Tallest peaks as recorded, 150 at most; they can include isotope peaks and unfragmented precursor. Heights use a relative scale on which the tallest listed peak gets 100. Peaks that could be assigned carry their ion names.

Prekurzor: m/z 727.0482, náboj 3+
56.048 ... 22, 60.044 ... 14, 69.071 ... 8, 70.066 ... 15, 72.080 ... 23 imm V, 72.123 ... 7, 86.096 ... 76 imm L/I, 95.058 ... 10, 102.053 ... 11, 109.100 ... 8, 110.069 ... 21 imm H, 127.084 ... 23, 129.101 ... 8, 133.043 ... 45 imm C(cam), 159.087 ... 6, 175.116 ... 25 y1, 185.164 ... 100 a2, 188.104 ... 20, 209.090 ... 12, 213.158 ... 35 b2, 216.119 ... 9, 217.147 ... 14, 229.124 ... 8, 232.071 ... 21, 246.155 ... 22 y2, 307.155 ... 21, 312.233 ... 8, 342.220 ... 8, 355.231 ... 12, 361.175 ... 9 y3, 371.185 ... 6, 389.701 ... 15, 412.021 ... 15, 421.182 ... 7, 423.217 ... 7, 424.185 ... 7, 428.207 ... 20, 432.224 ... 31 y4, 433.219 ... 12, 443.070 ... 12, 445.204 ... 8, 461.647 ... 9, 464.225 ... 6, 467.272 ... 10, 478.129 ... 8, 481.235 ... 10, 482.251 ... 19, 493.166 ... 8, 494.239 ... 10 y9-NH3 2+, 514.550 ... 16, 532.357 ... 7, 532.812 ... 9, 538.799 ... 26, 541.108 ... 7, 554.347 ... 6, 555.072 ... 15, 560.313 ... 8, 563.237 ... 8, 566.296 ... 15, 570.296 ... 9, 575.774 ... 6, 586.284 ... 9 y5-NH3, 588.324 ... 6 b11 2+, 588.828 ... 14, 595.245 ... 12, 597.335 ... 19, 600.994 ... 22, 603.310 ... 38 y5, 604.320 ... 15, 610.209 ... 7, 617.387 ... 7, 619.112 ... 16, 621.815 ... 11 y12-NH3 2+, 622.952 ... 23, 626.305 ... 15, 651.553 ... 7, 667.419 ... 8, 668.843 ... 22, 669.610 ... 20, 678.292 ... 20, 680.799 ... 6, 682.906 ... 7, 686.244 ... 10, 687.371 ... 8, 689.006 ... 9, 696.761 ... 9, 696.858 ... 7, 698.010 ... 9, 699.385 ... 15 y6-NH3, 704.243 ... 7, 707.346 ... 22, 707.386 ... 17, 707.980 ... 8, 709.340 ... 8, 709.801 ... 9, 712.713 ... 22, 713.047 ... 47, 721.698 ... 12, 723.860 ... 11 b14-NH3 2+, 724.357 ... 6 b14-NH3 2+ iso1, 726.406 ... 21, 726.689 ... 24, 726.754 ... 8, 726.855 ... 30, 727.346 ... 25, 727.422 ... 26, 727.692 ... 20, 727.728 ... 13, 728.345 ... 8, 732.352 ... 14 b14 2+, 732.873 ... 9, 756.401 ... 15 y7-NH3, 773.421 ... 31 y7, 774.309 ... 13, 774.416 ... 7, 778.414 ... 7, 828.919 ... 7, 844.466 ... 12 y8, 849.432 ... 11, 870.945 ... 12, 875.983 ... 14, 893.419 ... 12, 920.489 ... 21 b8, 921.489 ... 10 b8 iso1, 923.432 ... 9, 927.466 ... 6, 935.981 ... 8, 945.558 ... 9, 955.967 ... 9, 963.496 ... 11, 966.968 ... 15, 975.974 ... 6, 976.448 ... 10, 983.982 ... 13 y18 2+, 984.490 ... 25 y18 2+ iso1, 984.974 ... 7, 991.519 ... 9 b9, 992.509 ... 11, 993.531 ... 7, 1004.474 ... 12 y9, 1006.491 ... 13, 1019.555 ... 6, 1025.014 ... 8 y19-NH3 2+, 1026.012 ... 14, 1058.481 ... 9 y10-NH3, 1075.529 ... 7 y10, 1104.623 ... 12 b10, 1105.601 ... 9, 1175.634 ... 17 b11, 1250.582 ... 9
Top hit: IVNLDDHIALAC[Carbamidomethyl]AGLK[Carbamyl]ADAR 90%
Molecular formula: C92H155N29O30S
Precursor mass error: +0.6 ppm
Share of listed intensity explained: 33%
Protein match: Proteasome subunit alpha type (L484_026660, W9SKJ6)
Stretches of unproven order: I1-V2, N3-I8

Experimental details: Organism: Morus alba. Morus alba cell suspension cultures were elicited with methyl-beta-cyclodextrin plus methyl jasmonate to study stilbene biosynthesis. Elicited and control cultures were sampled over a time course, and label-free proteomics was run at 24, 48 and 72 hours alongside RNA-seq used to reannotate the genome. The enzyme used for digestion was trypsin. Setup: 6550 iFunnel Q-TOF LC/MS, CID.